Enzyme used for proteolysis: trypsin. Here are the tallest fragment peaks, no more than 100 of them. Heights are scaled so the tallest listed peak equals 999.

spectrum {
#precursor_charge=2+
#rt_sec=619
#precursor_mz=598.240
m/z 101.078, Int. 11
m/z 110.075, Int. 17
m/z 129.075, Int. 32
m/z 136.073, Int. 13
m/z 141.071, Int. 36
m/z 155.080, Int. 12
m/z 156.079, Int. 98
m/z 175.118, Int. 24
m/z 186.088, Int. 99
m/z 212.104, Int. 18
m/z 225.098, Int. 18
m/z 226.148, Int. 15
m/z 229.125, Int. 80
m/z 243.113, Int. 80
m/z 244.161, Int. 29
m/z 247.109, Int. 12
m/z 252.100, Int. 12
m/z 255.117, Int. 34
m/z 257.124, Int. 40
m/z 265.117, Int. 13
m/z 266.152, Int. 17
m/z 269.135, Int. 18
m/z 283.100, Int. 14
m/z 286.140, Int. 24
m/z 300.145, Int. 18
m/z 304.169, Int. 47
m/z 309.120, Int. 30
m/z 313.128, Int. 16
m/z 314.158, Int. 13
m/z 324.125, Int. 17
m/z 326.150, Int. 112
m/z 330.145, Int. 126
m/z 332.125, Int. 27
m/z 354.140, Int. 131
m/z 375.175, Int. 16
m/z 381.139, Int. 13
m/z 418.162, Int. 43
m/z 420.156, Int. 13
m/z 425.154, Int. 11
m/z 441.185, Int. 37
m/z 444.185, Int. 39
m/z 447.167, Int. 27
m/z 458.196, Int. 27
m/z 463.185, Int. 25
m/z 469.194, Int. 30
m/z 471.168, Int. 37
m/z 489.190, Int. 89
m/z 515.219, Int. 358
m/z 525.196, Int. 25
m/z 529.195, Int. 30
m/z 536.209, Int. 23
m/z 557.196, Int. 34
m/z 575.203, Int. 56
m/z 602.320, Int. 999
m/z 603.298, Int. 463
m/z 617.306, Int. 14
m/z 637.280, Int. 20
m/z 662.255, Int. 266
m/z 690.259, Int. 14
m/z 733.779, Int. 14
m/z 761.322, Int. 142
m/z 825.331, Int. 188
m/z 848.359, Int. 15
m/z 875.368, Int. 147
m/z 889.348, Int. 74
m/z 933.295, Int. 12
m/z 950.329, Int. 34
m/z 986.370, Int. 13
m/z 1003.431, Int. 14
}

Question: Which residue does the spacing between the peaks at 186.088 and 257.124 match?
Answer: The peaks are 71.036 apart, matching alanine (A) with residue mass 71.037.

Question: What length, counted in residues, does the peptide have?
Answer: The peptide has 12 residues.

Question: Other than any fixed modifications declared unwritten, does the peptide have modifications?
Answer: Yes, it is modified: oxidation on M7.

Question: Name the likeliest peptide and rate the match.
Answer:
1. AGGANYM[Oxidation]GQSSH	secure

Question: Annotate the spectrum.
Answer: 156.079 = y1; 243.113 = y2; 330.145 = y3; 458.196 = y4; 515.219 = y5; 662.255 = y6; 825.331 = y7; 186.088 = b3; 257.124 = b4; 225.098 = y2-H2O; 441.185 = y4-NH3; 761.322 = y7-CH4SO; 875.368 = y8-CH4SO; 1003.431 = y10-CH4SO; 525.196 = y10-H2O++; 354.140 = b5-NH3; 848.359 = b9-H2O; 420.156 = int M[Oxidation]GQS; 425.154 = int NYM[Oxidation]; 136.073 = imm Y